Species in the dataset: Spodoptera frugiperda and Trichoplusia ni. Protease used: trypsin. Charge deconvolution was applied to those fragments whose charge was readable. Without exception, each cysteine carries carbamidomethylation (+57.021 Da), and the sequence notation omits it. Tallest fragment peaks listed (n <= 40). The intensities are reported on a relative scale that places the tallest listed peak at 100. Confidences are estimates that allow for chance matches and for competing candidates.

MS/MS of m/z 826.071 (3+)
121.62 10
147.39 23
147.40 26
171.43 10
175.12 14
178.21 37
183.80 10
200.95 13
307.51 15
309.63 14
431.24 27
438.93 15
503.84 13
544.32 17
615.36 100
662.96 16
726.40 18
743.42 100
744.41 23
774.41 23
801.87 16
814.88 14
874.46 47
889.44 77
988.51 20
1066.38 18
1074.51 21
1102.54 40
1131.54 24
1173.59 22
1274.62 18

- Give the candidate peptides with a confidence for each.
  LREFIDN[+0.9840]GGAGATANNMQALQQR
How sure: high, 98%

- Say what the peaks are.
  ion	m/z
y1	175.12
y3	431.24
y4	544.32
y5	615.36
y6	743.42
y7	874.46
y8	988.51
y9	1102.54
y10	1173.59
y11	1274.62
b6	774.41
b7	889.44
b10	1074.51
b11	1131.54
b16(2+)	801.87
y6-17	726.40

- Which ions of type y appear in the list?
  y1, y3, y4, y5, y6, y7, y8, y9, y10 and y11.

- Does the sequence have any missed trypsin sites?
  No cut occurred after R2, so the count is 1.

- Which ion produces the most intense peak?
  m/z 743.42: y6, the last 6 residues (QALQQR), charge 1+.